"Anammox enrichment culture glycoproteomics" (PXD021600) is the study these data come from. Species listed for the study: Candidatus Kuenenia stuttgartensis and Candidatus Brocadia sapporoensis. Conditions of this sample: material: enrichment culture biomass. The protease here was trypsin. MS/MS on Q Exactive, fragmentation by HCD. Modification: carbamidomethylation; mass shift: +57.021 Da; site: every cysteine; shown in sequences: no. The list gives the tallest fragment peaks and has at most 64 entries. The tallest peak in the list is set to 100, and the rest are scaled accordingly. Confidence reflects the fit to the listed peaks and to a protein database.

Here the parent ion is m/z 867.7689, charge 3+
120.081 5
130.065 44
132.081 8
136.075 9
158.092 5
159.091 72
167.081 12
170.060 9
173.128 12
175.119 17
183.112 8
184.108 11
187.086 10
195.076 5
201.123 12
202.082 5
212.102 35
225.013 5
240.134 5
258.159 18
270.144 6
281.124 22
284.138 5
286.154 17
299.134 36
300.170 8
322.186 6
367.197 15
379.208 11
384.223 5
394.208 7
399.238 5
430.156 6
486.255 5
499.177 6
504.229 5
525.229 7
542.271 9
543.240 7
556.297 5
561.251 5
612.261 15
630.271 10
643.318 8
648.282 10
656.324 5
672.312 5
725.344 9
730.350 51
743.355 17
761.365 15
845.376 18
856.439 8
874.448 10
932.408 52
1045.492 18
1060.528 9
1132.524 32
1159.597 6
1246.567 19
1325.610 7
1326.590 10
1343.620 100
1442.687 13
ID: ISSTDGSLIWVVPNSLSDSTYGFR
Certainty: 0.90
Mass error: +3.5 ppm
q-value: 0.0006
Species: Kuenenia stuttgartiensis
Stretches of unproven order: I1-S2, S3-D5
Labelled peaks:
| m/z | ion |
|---|---|
| 120.081 | F immonium |
| 136.075 | Y immonium |
| 158.092 | y1-NH3 |
| 159.091 | W immonium |
| 173.128 | a2 |
| 175.119 | y1 |
| 183.112 | b2-H2O |
| 184.108 | int. PN-CO |
| 201.123 | b2 |
| 202.082 | int. NS |
| 212.102 | int. PN |
| 258.159 | int. WV-CO |
| 270.144 | b3-H2O |
| 281.124 | int. PNS-H2O |
| 286.154 | int. WV |
| 299.134 | int. PNS |
| 300.170 | int. IW |
| 322.186 | y2 |
| 379.208 | y3 |
| 399.238 | int. IWV |
| 504.229 | b5 |
| 542.271 | y4 |
| 543.240 | b6-H2O |
| 561.251 | b6 |
| 630.271 | b7-H2O |
| 643.318 | y5 |
| 648.282 | b7 |
| 672.312 | y12 2+ |
| 730.350 | y6 |
| 743.355 | b8-H2O |
| 761.365 | b8 |
| 845.376 | y7 |
| 856.439 | b9-H2O |
| 874.448 | b9 |
| 932.408 | y8 |
| 1045.492 | y9 |
| 1060.528 | b10 |
| 1132.524 | y10 |
| 1159.597 | b11 |
| 1246.567 | y11 |
| 1325.610 | y12-H2O |
| 1326.590 | y12-NH3 |
| 1343.620 | y12 |
| 1442.687 | y13 |